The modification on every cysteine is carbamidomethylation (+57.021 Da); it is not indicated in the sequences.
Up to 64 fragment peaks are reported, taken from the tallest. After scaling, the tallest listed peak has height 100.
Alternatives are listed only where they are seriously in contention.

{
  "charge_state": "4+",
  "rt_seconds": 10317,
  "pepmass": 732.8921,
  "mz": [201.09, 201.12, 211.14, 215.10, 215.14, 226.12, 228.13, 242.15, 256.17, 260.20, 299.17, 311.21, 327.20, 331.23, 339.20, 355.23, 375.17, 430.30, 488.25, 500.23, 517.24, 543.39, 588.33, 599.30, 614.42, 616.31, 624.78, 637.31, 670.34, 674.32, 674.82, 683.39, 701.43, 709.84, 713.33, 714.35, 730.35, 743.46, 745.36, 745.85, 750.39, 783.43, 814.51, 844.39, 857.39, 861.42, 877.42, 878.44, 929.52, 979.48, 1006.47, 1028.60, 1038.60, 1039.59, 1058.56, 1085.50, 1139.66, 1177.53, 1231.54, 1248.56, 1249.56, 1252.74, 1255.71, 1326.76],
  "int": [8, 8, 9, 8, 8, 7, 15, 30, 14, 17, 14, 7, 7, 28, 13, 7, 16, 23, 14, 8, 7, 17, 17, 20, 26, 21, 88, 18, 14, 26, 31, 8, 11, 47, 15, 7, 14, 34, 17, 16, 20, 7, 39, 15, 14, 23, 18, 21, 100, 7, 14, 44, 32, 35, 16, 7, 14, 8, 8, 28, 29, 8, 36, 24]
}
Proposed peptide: VAGM(ox)LQNFEGNAVAAIAGGLVDAEALVALK (prob. 0.99)
Mass error: -1.1 ppm
Explained intensity: 53%
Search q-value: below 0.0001
Protein: NADH-ubiquinone oxidoreductase 75 kDa subunit, mitochondrial (Ndufs1, Q91VD9)
Neutral mass: 2927.539 Da
Fragment annotation:
m/z 201.09: internal-AE
m/z 215.10: internal-VD
m/z 228.13: b3
m/z 242.15: internal-LQ
m/z 256.17: internal-AAI
m/z 260.20: y2
m/z 299.17: internal-IAGG
m/z 327.20: internal-AAIA
m/z 331.23: y3
m/z 355.23: internal-VAAI
m/z 375.17: b4
m/z 430.30: y4
m/z 488.25: b5
m/z 543.39: y5
m/z 614.42: y6
m/z 616.31: b6
m/z 713.33: b7-NH3
m/z 730.35: b7
m/z 743.46: y7
m/z 814.51: y8
m/z 877.42: b8
m/z 929.52: y9
m/z 1006.47: b9
m/z 1028.60: y10
m/z 1177.53: b11
m/z 1231.54: b12-NH3
m/z 1248.56: b12
m/z 1249.56: b12+i
m/z 1255.71: y13
m/z 1326.76: y14

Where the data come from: The sample is from Mus musculus. Experimental condition: genotype: wild type. The enzyme used for digestion was trypsin. Tandem mass spectra were obtained on Q Exactive Plus by means of HCD fragmentation.